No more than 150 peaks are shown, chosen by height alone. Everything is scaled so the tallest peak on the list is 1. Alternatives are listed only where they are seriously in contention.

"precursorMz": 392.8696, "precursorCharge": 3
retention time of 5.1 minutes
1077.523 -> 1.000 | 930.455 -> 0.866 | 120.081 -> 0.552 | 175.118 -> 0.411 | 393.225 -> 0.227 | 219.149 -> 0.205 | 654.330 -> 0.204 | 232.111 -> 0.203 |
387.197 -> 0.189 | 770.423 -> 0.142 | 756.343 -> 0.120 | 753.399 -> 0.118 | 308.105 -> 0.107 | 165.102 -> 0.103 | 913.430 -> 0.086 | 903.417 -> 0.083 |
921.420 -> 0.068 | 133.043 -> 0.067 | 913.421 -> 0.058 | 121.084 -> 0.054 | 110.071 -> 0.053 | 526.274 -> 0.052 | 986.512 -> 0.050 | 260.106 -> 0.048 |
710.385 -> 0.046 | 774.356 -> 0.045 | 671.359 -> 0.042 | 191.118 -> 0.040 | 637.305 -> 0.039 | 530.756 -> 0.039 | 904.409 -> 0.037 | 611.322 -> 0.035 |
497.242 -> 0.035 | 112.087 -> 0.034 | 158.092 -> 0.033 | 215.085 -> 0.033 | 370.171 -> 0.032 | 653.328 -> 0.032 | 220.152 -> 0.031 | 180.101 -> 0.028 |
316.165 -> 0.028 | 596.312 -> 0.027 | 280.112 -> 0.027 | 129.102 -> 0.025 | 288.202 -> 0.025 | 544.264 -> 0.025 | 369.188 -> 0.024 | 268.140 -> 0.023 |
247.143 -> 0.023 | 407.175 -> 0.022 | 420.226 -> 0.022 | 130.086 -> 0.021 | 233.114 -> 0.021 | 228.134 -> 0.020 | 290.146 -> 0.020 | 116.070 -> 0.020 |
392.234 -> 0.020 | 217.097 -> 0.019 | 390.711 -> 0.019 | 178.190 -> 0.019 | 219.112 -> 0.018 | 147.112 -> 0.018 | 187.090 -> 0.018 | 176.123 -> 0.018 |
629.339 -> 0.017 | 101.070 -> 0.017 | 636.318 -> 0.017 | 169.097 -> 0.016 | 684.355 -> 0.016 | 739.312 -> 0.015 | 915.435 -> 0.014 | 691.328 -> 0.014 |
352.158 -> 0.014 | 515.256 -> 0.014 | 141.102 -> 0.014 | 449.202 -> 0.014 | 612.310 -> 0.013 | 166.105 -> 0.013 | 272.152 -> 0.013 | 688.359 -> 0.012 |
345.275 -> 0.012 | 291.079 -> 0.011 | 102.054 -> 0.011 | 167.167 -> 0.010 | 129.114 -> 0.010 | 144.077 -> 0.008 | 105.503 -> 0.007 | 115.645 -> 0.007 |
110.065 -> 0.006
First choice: VFC(+57.02)VQRPDR (near certain, 99%)
Calculated mass: 1175.5870 Da
Explained intensity: 74%
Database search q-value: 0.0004
Precursor neutral mass: 1175.587 Da
Order not fixed by the main ion series: none
Ions assigned: 175.118: y1+, 290.146: y2+, 387.197: y3+, 272.152: y4++, 671.359: y5+, 770.423: y6+, 930.455: y7+, 1077.523: y8+, 247.143: b2+, 407.175: b3+, 158.092: y1-NH3+, 369.188: y3-H2O+, 370.171: y3-NH3+, 526.274: y4-NH3+, 654.330: y5-NH3+, 753.399: y6-NH3+, 913.430: y7-NH3+, 530.756: y8-NH3++, 219.149: a2+, 228.134: int(VQ), 232.111: int(C(+57.02)V-CO), 260.106: int(C(+57.02)V), 280.112: int(FC(+57.02)-CO), 308.105: int(FC(+57.02)), 497.242: int(QRPD), 544.264: int(C(+57.02)VQR), 101.070: imm(Q), 112.087: imm(R-NH3), 120.081: imm(F), 129.114: imm(R), 133.043: imm(C(cam)), 121.084: imm(F) iso1, 176.123: y1+ iso1, 220.152: a2+ iso1, 233.114: int(C(+57.02)V-CO) iso1

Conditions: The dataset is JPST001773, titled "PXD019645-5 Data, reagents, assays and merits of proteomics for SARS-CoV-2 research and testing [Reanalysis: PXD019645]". Digestion enzyme: trypsin. What were the spectra measured on? Orbitrap Fusion Lumos.